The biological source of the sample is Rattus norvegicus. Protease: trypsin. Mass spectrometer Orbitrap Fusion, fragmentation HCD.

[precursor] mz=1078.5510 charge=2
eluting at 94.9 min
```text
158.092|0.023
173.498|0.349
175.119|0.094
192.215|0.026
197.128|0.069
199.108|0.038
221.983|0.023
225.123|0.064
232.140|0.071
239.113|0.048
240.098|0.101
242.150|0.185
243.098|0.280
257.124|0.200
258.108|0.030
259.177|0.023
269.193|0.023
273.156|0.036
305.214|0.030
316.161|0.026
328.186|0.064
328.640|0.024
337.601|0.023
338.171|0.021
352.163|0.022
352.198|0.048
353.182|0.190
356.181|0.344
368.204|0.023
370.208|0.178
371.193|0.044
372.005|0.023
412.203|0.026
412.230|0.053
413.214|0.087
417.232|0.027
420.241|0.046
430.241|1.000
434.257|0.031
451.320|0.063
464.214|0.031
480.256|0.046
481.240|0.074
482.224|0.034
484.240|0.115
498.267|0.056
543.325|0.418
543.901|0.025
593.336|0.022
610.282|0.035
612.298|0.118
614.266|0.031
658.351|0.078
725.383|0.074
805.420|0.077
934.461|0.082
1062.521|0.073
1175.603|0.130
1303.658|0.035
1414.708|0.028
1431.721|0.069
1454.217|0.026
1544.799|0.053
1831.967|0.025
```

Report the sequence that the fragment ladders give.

Converting the precursor at m/z 1078.5510 (2+) to neutral mass gives 2155.087 Da.

With water plus a proton (19.018) as the starting point, the y ladder from the C-terminus reads:
y1 175.119: +156.101 = R
y2 232.140: +57.021 = G
y4 430.241: +198.101 = a gap consistent with P + T
y5 543.325: +113.084 = L/I
y6 658.351: +115.026 = D
y7 805.420: +147.069 = F
y8 934.461: +129.041 = E
y9 1062.521: +128.060 = Q
y10 1175.603: +113.082 = L/I
y11 1303.658: +128.055 = Q
y12 1431.721: +128.063 = Q
y13 1544.799: +113.078 = L/I
Final y -> MH+: 611.30 = unidentified residues

In the b series, reading runs from the N-terminus and begins at a proton (1.007):
b2 243.098: +242.091 = a gap consistent with N + Q
b3 356.181: +113.083 = L/I
b4 484.240: +128.059 = Q
b5 612.298: +128.058 = Q
b6 725.383: +113.085 = L/I

The steps fix [gap 242.091]LQQLQQLQEFDL[gap 198.101]GR, where a mass stands for residues that they leave open. Any L could be I.

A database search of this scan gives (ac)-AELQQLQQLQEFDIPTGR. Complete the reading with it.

(ac)-AE accounts for the 242.091 gap (calc. 242.090).
PT accounts for the 198.101 gap (calc. 198.100).
Total: 2155.091 Da calculated, 2155.087 Da from the precursor.

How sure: 0.99
Explained peaks: 175.119 (y1), 232.140 (y2), 430.241 (y4), 543.325 (y5), 658.351 (y6), 805.420 (y7), 934.461 (y8), 1062.521 (y9), 1175.603 (y10), 1303.658 (y11), 1431.721 (y12), 1544.799 (y13), 243.098 (b2), 356.181 (b3), 484.240 (b4), 612.298 (b5), 725.383 (b6), 158.092 (y1-NH3), 316.161 (y3-NH3), 412.230 (y4-H2O), 413.214 (y4-NH3), 1414.708 (y12-NH3), 338.171 (b3-H2O), 328.186 (a3), 199.108 (int(PT)), 240.098 (int(QE-H2O)), 242.150 (int(LQ)), 257.124 (int(QQ)), 258.108 (int(QE)), 353.182 (int(ELQ-H2O)), 370.208 (int(LQQ)), 371.193 (int(ELQ)), 498.267 (int(QQLQ))